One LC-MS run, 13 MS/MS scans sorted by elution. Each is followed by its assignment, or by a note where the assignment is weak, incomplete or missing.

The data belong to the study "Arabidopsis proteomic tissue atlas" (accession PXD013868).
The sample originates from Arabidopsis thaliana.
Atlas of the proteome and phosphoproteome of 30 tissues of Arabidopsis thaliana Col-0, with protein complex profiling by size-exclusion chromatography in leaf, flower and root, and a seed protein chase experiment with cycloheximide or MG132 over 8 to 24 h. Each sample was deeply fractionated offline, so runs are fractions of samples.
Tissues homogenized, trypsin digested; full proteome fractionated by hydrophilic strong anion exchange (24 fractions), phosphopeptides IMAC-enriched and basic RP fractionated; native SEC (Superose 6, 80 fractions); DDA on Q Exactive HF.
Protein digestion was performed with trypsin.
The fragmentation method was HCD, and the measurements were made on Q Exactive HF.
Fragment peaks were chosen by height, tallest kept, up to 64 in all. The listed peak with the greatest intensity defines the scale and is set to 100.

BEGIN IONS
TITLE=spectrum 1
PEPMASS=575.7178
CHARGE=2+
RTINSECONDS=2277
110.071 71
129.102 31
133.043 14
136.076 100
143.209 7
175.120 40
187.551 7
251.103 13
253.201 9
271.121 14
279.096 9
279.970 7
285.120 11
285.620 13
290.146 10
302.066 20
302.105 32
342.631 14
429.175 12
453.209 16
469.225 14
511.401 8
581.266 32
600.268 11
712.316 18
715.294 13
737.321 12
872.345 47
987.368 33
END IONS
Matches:
1. YDC[Carbamidomethyl]MQYDR: confident
Theoretical neutral mass: 1149.4219 Da; Precursor neutral mass: 1149.421 Da
Ions assigned: 133.043 immonium C(cam), 136.076 immonium Y, 175.120 y1, 251.103 a2, 279.096 b2, 290.146 y2, 453.209 y3, 581.266 y4, 712.316 y5, 872.345 y6, 987.368 y7

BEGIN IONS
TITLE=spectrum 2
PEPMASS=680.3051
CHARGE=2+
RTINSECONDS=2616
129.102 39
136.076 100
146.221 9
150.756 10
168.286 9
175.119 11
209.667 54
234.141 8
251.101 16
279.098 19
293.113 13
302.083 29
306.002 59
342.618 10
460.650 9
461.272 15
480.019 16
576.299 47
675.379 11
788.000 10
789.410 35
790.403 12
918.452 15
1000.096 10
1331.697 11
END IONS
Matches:
1. YDYENVDATAAK: confident
Theoretical neutral mass: 1358.5990 Da; Precursor neutral mass: 1358.596 Da
Ions assigned: 129.102 y1-18, 136.076 immonium Y, 251.101 a2, 279.098 b2, 293.113 YE internal, 461.272 y5, 576.299 y6, 789.410 y8, 918.452 y9

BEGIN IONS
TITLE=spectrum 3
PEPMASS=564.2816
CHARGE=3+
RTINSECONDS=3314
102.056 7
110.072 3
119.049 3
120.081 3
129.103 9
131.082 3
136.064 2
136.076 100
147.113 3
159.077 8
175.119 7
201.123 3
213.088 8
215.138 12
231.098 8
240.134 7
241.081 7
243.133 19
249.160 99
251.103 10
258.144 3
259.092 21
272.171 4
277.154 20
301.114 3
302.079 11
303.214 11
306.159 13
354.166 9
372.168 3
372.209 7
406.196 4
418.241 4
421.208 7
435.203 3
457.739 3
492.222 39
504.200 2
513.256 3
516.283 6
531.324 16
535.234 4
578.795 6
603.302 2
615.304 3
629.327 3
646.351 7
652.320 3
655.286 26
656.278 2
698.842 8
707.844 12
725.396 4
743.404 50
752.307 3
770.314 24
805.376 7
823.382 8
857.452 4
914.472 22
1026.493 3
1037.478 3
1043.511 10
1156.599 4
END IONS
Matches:
1. YIEELEGNPDIDRK: confident
Theoretical neutral mass: 1689.8210 Da; Precursor neutral mass: 1689.823 Da
Ions assigned: 102.056 immonium E, 129.103 y1-18, 136.076 immonium Y, 147.113 y1, 213.088 PD internal, 215.138 IE-28 internal, 231.098 EE-28 internal, 241.081 EE-18 internal, 243.133 IE internal, 249.160 a2, 259.092 EE internal, 277.154 b2, 301.114 EGN internal, 303.214 y2, 372.209 y6^2, 406.196 b3, 418.241 y3, 457.739 y8^2, 513.256 y9-18^2, 531.324 y4, 535.234 b4, 578.795 y10^2, 629.327 y5-17, 646.351 y5, 698.842 y12-18^2, 707.844 y12^2, 725.396 y6-18, 743.404 y6, 857.452 y7, 914.472 y8, 1026.493 y9-17, 1043.511 y9, 1156.599 y10

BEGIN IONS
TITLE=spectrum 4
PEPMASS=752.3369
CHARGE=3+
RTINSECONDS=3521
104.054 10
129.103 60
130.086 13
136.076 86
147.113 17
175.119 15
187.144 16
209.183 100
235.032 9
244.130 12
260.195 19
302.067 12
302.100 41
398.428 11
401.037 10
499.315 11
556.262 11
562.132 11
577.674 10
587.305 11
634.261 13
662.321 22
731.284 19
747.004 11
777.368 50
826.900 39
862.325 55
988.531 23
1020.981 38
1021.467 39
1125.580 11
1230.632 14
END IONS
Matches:
1. KDNDEEMYGNADEQLDKIK: probable
Theoretical neutral mass: 2254.0060 Da; Precursor neutral mass: 2253.989 Da
Ions assigned: 104.054 immonium M, 129.103 y1-18, 130.086 y1-17, 136.076 immonium Y, 147.113 y1, 244.130 b2, 260.195 y2, 587.305 y10^2, 731.284 b6, 862.325 b7, 988.531 y8, 1230.632 y11

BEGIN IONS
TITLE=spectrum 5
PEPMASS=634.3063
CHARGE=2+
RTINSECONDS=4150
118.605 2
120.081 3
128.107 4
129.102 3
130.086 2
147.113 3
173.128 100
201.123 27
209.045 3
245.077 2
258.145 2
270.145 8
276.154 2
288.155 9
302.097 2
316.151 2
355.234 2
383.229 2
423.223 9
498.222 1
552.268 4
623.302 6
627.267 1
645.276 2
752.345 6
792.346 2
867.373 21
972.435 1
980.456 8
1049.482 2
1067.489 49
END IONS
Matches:
1. SISLDEAEFEK: confident
Theoretical neutral mass: 1266.5980 Da; Precursor neutral mass: 1266.598 Da
Ions assigned: 120.081 immonium F, 129.102 y1-18, 130.086 y1-17, 147.113 y1, 173.128 a2, 201.123 b2, 245.077 DE internal, 258.145 y2-18, 270.145 b3-18, 276.154 y2, 288.155 b3, 316.151 SLD internal, 383.229 b4-18, 423.223 y3, 552.268 y4, 623.302 y5, 752.345 y6, 867.373 y7, 980.456 y8, 1049.482 y9-18, 1067.489 y9

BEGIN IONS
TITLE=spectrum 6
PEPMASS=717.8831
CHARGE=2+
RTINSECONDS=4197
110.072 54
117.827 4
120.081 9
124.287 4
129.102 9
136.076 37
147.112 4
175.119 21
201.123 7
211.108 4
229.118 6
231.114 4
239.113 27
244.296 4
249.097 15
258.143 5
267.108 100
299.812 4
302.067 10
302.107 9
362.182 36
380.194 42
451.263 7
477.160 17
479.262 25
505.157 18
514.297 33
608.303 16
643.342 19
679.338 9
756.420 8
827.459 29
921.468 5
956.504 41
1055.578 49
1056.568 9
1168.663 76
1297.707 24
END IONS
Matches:
1. HELVEAIEPLER: confident
Theoretical neutral mass: 1433.7514 Da; Precursor neutral mass: 1433.752 Da
Ions assigned: 110.072 immonium H, 175.119 y1, 201.123 VE-28 internal, 211.108 VE-18 internal, 229.118 VE internal, 239.113 a2, 249.097 b2-18, 267.108 b2, 362.182 b3-18, 380.194 b3, 451.263 a4, 479.262 b4, 514.297 y4, 608.303 b5, 643.342 y5, 679.338 b6, 756.420 y6, 827.459 y7, 921.468 b8, 956.504 y8, 1055.578 y9, 1168.663 y10, 1297.707 y11

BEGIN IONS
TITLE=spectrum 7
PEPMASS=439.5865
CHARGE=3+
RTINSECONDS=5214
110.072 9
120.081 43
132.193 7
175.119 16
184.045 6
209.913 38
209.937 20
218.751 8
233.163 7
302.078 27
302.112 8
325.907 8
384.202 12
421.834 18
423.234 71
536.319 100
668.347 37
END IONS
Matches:
1. FVHLNGILFTR: confident
Theoretical neutral mass: 1315.7401 Da; Precursor neutral mass: 1315.738 Da
Ions assigned: 110.072 immonium H, 120.081 immonium F, 175.119 y1, 384.202 b3, 423.234 y3, 536.319 y4, 668.347 b6

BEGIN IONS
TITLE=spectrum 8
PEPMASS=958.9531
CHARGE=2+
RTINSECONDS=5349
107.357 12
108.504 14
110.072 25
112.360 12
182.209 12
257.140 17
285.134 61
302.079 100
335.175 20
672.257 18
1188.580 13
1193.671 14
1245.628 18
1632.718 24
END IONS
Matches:
1. HFEEEGPILC[Carbamidomethyl]AALDGMK: possible
Precursor neutral mass: 1915.892 Da
Ions assigned: 110.072 immonium H, 257.140 a2, 285.134 b2, 335.175 y3, 672.257 b5, 1245.628 y12

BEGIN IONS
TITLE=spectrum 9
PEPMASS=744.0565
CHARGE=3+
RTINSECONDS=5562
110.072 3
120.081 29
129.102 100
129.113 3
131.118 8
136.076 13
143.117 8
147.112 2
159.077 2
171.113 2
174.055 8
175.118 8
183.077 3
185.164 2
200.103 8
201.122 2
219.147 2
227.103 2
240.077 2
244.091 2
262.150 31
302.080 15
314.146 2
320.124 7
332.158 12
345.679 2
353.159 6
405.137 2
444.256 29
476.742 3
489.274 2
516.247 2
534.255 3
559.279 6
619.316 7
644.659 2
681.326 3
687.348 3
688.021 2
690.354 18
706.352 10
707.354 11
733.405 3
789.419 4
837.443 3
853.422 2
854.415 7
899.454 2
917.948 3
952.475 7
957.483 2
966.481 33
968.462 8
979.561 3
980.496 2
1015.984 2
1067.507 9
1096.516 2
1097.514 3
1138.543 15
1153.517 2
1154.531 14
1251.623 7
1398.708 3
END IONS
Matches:
1. GIKPSFTTFLADYVANKDSR: confident
Theoretical neutral mass: 2229.1430 Da; Precursor neutral mass: 2229.148 Da
Ions assigned: 120.081 immonium F, 129.113 immonium R, 136.076 immonium Y, 143.117 a2, 171.113 b2, 175.118 y1, 262.150 y2, 314.146 PSF-18 internal, 332.158 PSF internal, 345.679 y6^2, 476.742 y8^2, 534.255 y9^2, 619.316 y5, 681.326 PSFTTF internal, 687.348 y18^3, 690.354 y6, 789.419 y7, 917.948 y16^2, 952.475 y8, 957.483 y17-18^2, 966.481 y17^2, 1067.507 y9, 1138.543 y10, 1251.623 y11, 1398.708 y12

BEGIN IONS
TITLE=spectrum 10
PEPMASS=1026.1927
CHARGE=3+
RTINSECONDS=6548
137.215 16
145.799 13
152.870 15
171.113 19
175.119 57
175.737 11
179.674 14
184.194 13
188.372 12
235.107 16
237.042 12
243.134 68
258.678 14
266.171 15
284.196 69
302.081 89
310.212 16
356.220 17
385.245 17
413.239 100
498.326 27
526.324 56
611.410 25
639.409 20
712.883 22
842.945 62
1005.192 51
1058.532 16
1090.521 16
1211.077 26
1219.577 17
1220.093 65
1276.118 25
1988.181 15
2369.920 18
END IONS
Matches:
1. GLLEILTSASEYDM[Oxidation]IPIRPGEEDTVRR: probable
Theoretical neutral mass: 3075.5547 Da; Precursor neutral mass: 3075.556 Da
Ions assigned: 171.113 b2, 175.119 y1, 243.134 LE internal, 266.171 y4^2, 284.196 b3, 356.220 LLE internal, 385.245 a4, 413.239 b4, 498.326 a5, 526.324 b5, 611.410 a6, 639.409 b6, 712.883 y12^2, 842.945 y14^2, 1058.532 y9, 1211.077 y21-17^2, 1219.577 y21^2, 1276.118 y22^2

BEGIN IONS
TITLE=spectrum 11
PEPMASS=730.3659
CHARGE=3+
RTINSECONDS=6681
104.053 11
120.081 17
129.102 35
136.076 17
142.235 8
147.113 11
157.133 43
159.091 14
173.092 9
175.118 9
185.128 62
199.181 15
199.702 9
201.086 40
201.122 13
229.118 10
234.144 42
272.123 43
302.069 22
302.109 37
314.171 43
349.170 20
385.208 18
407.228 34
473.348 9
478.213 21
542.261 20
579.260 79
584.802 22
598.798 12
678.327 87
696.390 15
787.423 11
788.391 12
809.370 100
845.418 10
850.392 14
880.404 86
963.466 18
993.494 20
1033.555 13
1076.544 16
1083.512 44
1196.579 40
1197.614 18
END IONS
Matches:
1. IAEWNPEKDLLAMVTEDSK: confident
Theoretical neutral mass: 2188.0722 Da; Precursor neutral mass: 2188.076 Da
Ions assigned: 104.053 immonium M, 129.102 y1-18, 147.113 y1, 157.133 a2, 159.091 immonium W, 173.092 AE-28 internal, 185.128 b2, 201.086 AE internal, 201.122 VT internal, 229.118 DL internal, 234.144 y2, 314.171 b3, 349.170 y3, 478.213 y4, 542.261 b9^2, 579.260 y5, 598.798 b10^2, 678.327 y6, 696.390 PEKDLL internal, 788.391 y14^2, 809.370 y7, 845.418 y15^2, 880.404 y8, 993.494 y9, 1083.512 b9, 1196.579 b10

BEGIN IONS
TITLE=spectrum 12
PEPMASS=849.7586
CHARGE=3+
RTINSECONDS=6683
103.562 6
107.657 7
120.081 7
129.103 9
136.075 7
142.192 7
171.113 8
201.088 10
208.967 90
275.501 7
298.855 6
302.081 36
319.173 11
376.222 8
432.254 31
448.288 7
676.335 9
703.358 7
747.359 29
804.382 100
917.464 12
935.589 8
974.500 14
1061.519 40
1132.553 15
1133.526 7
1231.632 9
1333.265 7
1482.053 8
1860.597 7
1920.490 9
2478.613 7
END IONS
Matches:
1. DKLDLSMLEAEAVASGLGAEDLGSR: probable
Theoretical neutral mass: 2546.2534 Da; Precursor neutral mass: 2546.254 Da
Ions assigned: 171.113 AV internal, 201.088 EA internal, 319.173 y3, 432.254 y4, 676.335 y6, 747.359 y7, 804.382 y8, 917.464 y9, 974.500 y10, 1061.519 y11, 1132.553 y12, 1231.632 y13

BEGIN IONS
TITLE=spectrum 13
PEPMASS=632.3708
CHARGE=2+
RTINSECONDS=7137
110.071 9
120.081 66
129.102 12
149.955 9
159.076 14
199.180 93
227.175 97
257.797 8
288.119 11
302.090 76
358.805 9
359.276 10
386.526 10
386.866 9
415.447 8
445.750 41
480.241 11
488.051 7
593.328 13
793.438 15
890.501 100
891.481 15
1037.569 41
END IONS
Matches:
1. LLFPSLLEGFK: confident
Theoretical neutral mass: 1262.7275 Da; Precursor neutral mass: 1262.727 Da
Ions assigned: 120.081 immonium F, 129.102 y1-18, 199.180 a2, 227.175 b2, 445.750 y8^2, 480.241 y4, 593.328 y5, 793.438 y7, 890.501 y8, 1037.569 y9